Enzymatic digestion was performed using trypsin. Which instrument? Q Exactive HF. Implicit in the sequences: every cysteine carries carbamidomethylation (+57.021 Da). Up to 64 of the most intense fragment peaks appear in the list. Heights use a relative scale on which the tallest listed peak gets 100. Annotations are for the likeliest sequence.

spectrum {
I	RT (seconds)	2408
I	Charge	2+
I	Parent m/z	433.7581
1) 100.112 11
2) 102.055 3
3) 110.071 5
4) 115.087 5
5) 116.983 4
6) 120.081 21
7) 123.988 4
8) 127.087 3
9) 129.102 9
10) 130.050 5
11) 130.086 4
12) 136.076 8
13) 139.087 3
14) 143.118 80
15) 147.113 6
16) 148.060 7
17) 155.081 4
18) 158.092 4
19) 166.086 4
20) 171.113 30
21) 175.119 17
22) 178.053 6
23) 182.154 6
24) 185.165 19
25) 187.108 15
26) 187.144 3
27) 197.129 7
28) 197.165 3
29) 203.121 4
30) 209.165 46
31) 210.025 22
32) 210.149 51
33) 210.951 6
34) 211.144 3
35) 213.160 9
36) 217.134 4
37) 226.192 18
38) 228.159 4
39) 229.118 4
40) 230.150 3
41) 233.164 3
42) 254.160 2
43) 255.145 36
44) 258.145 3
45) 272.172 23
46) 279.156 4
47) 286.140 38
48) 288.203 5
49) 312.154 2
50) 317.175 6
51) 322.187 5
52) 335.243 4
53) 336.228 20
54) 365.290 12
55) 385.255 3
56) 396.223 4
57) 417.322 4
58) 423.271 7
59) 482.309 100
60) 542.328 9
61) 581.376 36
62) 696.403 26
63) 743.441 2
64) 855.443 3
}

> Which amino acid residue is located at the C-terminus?
R, that is, arginine.

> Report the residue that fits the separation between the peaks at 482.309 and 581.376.
The spacing comes out at 99.067. That corresponds to valine (V), residue mass 99.068.

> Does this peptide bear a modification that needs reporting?
Modifications to report: none.

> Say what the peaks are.
  175.119 y1
  272.172 y2
  385.255 y3
  482.309 y4
  581.376 y5
  696.403 y6
  171.113 b2
  286.140 b3
  158.092 y1-NH3
  254.160 y2-H2O
  255.145 y2-NH3
  143.118 a2
  258.145 a3
  197.129 int(VP)
  211.144 int(PI)
  229.118 int(ID)
  312.154 int(DVP)

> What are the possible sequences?
GIDVPIPR
Certainty: high